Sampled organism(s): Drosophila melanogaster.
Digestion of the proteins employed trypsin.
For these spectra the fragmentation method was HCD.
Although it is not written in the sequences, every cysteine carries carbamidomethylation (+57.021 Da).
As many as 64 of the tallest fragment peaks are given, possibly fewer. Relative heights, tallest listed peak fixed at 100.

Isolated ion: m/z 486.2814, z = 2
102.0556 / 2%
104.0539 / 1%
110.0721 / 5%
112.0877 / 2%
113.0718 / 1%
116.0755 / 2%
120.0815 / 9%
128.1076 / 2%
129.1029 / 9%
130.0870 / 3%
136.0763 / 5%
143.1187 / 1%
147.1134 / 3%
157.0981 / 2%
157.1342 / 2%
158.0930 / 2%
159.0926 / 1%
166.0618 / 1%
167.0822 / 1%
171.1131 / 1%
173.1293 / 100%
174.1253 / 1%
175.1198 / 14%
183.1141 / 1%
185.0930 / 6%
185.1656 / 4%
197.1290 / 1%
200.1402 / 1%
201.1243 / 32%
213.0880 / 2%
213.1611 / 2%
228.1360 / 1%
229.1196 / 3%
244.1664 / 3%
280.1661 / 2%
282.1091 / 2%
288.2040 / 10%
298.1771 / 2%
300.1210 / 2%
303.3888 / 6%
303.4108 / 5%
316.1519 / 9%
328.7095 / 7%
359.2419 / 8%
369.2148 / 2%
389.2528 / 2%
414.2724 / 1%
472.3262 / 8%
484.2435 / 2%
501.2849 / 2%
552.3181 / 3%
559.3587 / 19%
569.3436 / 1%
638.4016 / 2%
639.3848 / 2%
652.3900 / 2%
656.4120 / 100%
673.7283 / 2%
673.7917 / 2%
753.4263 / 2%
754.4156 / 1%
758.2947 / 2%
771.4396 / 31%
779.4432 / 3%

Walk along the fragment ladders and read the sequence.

The 2+ precursor at m/z 486.2814 corresponds to a neutral mass of 970.548 Da.

y series, read from the C-terminus, starting from water plus a proton (19.018):
y1 175.1198: +156.1020 = R
y2 288.2040: +113.0842 = L/I
y3 359.2419: +71.0379 = A
y4 472.3262: +113.0843 = L/I
y5 559.3587: +87.0325 = S
y6 656.4120: +97.0533 = P
y7 771.4396: +115.0276 = D
MH+ - last y ion: 200.12 = a gap that fits L/I + S, or T + V (order open)

With a proton (1.007) as the starting point, the b ladder from the N-terminus reads:
b2 201.1243: +200.1170 = a gap that fits L/I + S, or T + V (order open)
b3 316.1519: +115.0276 = D

Together the steps give (200.1170 Da)DPSLALR, with each open stretch written as its mass. Each L may be isoleucine.

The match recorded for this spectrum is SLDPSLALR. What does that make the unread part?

200.1170: SL, 200.116 by calculation
The peptide's calculated mass is 970.545 Da.

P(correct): 99%
Marked peaks:
ion	m/z
y6	656.4120
a2	173.1293
b2	201.1243
y7	771.4396
y5	559.3587
y1	175.1198
y2	288.2040
b3	316.1519
y3	359.2419
y4	472.3262
y6^2	328.7095
int PS	185.0930
int LD	229.1196
int PSLA	369.2148
y1-NH3	158.0930
int PSL	298.1771
y6-H2O	638.4016
int DPS-H2O	282.1091
y6-NH3	639.3848
int PS-CO	157.0981
int DP	213.0880
int DPS	300.1210
y7-H2O	753.4263
int PSL-H2O	280.1661
imm(R-NH3)	112.0877
int PS-H2O	167.0822
y7-NH3	754.4156
b2-H2O	183.1141